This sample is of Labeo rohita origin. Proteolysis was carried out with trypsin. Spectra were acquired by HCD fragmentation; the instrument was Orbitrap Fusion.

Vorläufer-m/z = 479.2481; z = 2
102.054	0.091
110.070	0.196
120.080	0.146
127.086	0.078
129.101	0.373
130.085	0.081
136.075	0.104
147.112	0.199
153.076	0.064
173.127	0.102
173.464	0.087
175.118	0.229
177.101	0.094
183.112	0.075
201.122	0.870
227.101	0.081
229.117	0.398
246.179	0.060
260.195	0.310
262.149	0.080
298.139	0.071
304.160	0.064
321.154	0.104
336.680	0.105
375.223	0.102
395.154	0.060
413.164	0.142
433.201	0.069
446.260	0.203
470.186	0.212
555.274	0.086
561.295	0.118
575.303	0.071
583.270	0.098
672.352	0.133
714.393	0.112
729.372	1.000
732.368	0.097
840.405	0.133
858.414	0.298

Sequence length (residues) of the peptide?
A total of 9 residues.

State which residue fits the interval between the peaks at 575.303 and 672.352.
The spacing of 97.049 matches proline (P), whose residue mass is 97.053.

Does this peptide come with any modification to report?
None.

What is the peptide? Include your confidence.
VEGPEADIK
How sure: 0.99

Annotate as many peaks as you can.
ion	m/z
E immonium	102.054
y1-18	129.101
y1-17	130.085
y1	147.112
a2	201.122
int PE	227.101
b2	229.117
y2	260.195
int PEA	298.139
y6^2	336.680
y3	375.223
int EGPE	413.164
y4	446.260
a6	555.274
y5	575.303
b6	583.270
y6	672.352
y7	729.372
y8-18	840.405
y8	858.414

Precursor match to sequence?
Expected m/z 479.2480; deviation +0.2 ppm.

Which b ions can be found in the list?
b2 and b6.

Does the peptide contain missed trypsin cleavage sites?
No missed cleavages.